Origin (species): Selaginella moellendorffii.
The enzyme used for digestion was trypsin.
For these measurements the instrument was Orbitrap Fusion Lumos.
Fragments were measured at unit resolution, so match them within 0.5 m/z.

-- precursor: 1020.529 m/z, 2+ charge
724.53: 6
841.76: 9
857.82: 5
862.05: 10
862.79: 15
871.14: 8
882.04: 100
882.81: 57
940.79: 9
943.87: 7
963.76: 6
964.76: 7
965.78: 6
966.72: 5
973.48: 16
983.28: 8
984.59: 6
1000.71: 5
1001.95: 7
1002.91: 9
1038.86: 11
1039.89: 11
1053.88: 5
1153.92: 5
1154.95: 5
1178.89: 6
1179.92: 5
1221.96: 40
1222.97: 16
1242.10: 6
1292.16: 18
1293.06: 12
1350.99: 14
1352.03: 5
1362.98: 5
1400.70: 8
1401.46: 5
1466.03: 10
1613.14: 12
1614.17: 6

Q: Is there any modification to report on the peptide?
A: No, none.

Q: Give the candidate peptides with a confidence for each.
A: WIQFDEPALVLDLESHK (prob. 0.99)

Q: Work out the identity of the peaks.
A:
ion	m/z
y7	841.76
y15(2+)	871.14
y8	940.79
y9	1053.88
y11	1221.96
y11 M+1	1222.97
y12	1350.99
y12 M+1	1352.03
y13	1466.03
y14	1613.14
y14 M+1	1614.17

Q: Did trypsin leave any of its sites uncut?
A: None present.

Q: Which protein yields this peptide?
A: 5-methyltetrahydropteroyltriglutamate--homocysteine S-methyltransferase (SELMODRAFT_171028, D8RFL9), residues 202 to 218; it is shared, with other genes numbering 1.